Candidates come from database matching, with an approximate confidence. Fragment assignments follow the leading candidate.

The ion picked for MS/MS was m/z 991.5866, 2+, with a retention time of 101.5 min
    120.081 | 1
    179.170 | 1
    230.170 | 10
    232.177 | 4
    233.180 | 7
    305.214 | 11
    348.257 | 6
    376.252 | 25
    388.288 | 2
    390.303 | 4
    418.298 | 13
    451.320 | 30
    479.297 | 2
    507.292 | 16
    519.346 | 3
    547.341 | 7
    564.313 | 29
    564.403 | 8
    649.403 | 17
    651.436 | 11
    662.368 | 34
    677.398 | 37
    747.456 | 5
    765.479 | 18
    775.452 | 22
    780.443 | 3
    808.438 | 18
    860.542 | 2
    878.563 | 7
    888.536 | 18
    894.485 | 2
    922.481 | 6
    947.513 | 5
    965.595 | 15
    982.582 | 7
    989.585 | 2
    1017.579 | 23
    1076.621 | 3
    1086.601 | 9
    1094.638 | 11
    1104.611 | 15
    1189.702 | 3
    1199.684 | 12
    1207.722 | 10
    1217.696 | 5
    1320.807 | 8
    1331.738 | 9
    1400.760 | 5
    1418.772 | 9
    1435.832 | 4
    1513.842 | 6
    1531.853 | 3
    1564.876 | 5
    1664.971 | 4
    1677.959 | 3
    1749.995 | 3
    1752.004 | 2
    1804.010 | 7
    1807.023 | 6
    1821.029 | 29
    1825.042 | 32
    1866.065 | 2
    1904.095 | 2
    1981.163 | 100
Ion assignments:
| m/z | ion |
|---|---|
| 451.320 | y1 +K(+304.21) |
| 564.403 | y2 +I |
| 651.436 | y3 +S |
| 765.479 | y4 +N |
| 878.563 | y5 +I |
| 965.595 | y6 +S |
| 1094.638 | y7 +E |
| 1207.722 | y8 +L |
| 1320.807 | y9 +I |
| 1435.832 | y10 +D |
| 1564.876 | y11 +E |
| 418.298 | b1 +(+304.21)-L |
| 547.341 | b2 +E |
| 662.368 | b3 +D |
| 775.452 | b4 +I |
| 888.536 | b5 +L |
| 1017.579 | b6 +E |
| 1104.611 | b7 +S |
| 1217.696 | b8 +I |
| 1331.738 | b9 +N |
| 1418.772 | b10 +S |
| 1531.853 | b11 +I |
| 1076.621 | y7-18 |
| 1189.702 | y8-18 |
| 1086.601 | b7-18 |
| 1199.684 | b8-18 |
| 1400.760 | b10-18 |
| 1513.842 | b11-18 |
| 390.303 | a1 |
| 519.346 | a2 |
| 747.456 | a4 |
| 860.542 | a5 |
| 989.585 | a6 |
| 982.582 | precursor-18^2 |
| 305.214 | cleaved tag |
Best candidate: (+304.21)-LEDILESINSIK(+304.21) (0.99)
Theoretical neutral mass: 1981.1593 Da
Share of listed intensity explained: 49%
Bond coverage: 11 of 11
Species: Rattus norvegicus

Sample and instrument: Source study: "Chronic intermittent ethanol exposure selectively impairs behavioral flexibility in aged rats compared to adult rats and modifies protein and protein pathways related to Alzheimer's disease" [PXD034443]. Sample source (organism): Rattus norvegicus. Enzyme: trypsin. Analysis was carried out on Q Exactive HF.